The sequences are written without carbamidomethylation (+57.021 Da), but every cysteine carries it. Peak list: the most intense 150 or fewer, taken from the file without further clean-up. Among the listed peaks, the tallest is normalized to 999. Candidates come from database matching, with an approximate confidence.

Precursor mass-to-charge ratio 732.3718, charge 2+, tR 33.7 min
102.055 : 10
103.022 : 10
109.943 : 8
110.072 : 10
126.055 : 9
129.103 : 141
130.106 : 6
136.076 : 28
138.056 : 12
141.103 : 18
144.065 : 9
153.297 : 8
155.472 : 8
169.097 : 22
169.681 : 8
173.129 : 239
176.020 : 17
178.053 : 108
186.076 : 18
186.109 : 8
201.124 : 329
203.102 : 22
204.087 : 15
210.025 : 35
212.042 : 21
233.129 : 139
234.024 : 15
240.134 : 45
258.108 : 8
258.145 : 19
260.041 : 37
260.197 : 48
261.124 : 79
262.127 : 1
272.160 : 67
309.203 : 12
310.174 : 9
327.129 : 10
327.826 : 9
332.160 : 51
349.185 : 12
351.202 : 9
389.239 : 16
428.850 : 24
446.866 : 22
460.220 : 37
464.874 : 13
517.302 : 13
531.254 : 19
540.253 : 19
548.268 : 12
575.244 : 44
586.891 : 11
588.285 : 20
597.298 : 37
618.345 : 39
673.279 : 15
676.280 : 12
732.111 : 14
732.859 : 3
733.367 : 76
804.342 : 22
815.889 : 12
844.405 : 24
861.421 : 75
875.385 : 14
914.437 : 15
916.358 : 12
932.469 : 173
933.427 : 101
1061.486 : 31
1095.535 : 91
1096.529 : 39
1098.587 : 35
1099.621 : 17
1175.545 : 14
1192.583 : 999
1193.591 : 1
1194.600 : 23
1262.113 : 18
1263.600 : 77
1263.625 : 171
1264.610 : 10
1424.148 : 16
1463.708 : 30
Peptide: SLAPYAQDTQEKL (firm)
Mods: none
Monoisotopic mass: 1462.7304 Da
Mass error: -0.9 ppm
Cleavages seen: 8 of 12
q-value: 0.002
Organism: Homo sapiens
Neutral mass: 1462.729 Da
Peak labels: {"102.055": "immonium E", "136.076": "immonium Y", "141.103": "internal-AP-CO", "169.097": "internal-AP", "173.129": "a2", "201.124": "b2", "233.129": "internal-PY-CO", "240.134": "internal-EK-H2O", "258.108": "internal-QE", "258.145": "internal-EK", "260.197": "y2", "261.124": "internal-PY", "262.127": "internal-PY M+1", "272.160": "b3", "332.160": "internal-APY", "351.202": "b4-H2O", "389.239": "y3", "460.220": "internal-PYAQ", "517.302": "y4", "548.268": "y9++", "575.244": "internal-PYAQD", "588.285": "y10-NH3++", "618.345": "y5", "844.405": "y7-NH3", "932.469": "y8", "1095.535": "y9", "1192.583": "y10", "1193.591": "y10 M+1", "1263.625": "y11"}

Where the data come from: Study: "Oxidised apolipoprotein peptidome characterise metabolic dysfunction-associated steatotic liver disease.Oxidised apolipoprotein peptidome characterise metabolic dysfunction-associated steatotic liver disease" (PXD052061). Species sampled: Homo sapiens. Experimental condition: material: serum. Data were acquired on peptides that had not been treated with a protease. The spectra were recorded on Q Exactive.